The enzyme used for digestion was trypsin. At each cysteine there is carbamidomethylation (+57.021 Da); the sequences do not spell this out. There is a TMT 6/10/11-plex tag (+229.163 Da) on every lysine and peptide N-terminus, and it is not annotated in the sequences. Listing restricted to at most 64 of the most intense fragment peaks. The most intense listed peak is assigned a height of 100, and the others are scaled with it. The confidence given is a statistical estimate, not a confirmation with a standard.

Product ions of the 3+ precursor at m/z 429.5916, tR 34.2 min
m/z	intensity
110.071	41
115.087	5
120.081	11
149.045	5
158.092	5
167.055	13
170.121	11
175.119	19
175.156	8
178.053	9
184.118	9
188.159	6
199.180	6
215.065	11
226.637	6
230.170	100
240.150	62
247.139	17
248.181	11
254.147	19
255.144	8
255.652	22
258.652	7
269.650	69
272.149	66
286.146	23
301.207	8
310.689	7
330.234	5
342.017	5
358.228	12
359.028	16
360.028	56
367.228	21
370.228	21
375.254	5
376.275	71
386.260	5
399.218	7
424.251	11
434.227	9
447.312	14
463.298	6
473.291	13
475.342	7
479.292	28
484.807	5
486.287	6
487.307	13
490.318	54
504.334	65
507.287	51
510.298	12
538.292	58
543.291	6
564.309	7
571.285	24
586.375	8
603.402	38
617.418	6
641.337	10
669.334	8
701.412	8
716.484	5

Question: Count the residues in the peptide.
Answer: A total of 7 residues.

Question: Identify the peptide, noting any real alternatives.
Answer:
1. M(+15.99)GHLLNK [98%]

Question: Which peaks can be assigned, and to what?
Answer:
- 230.170: intact tag
- 376.275: y1
- 490.318: y2
- 507.287: b3-64
- 110.071: immonium H
- 603.402: y3
- 571.285: b3
- 286.146: b3^2+
- 370.228: b2-64
- 473.291: y2-17
- 434.227: b2
- 586.375: y3-17
- 543.291: a3
- 716.484: y4

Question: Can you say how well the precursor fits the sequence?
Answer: The error is -4.1 ppm, given a calculated m/z of 429.5934.